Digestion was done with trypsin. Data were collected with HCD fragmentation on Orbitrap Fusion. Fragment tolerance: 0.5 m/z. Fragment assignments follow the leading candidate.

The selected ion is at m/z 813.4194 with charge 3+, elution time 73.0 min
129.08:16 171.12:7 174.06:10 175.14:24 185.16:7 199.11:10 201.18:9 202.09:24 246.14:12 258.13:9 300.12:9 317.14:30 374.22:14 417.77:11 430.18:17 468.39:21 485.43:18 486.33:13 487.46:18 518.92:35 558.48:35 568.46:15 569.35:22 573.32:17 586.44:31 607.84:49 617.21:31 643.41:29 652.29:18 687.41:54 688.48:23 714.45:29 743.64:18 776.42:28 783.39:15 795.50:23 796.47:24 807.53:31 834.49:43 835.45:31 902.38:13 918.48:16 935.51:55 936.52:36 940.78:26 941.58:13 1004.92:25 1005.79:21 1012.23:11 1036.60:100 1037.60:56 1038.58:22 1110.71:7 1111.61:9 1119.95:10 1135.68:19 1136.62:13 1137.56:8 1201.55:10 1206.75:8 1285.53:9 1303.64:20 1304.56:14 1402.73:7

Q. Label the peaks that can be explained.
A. y1 175.14 | y2 246.14 | y3 374.22 | y4 487.46 | y5 558.48 | y6 687.41 | y7 834.49 | y7²⁺ 417.77 | y8 935.51 | y8²⁺ 468.39 | y9 1036.60 | y9²⁺ 518.92 | y10 1135.68 | y10²⁺ 568.46 | y11 1206.75 | y18²⁺ 1004.92 | b2 202.09 | b3 317.14 | b4 430.18 | b10²⁺ 573.32 | b11²⁺ 617.21 | b12 1303.64 | b12²⁺ 652.29 | b13 1402.73 | y8-NH3 918.48 | b2-NH3 185.16 | b3-NH3 300.12 | b7-NH3 783.39 | b11-H2O²⁺ 607.84 | b12-H2O²⁺ 643.41 | a2 174.06 | y17²⁺ or b17²⁺ 940.78 | parent-H2O³⁺ 807.53 | y6 13C 688.48 | y8 13C 936.52 | y9 13C 1037.60 | y10 13C 1136.62 | b12 13C 1304.56

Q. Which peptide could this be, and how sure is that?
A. NSDIEKITEDSAVTTFEALKAR
P(correct): 0.99

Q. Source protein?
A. E3 ubiquitin-protein ligase RNF220 (RNF220, Q5VTB9), residues 477 to 498.

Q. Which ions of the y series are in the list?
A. y1, y2, y3, y4, y5, y6, y7, y8, y9, y10, y11 and y18.